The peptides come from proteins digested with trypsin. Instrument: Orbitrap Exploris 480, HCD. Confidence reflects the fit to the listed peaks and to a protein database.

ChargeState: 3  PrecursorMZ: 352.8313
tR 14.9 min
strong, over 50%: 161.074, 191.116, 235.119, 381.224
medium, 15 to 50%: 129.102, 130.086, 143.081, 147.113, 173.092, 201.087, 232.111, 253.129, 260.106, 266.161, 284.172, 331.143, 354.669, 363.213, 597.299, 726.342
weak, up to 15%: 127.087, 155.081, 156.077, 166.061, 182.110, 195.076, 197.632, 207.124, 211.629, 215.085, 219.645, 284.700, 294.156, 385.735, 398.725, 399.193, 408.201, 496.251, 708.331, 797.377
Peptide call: [Carbamidomethyl]-MAAETDPHK
Est. probability: 70%
Annotation:
mz,ion
129.102,y1-H2O
130.086,y1-NH3
143.081,int. AA
147.113,y1
161.074,a1
173.092,int. AE-CO
191.116,y3++
201.087,int. AE
207.124,int. PH-CO
232.111,a2
235.119,int. PH
260.106,b2
266.161,y2-H2O
284.172,y2
331.143,b3
354.669,y6-H2O++
363.213,y3-H2O
381.224,y3
399.193,y7++
496.251,y4
597.299,y5
708.331,y6-H2O
726.342,y6
797.377,y7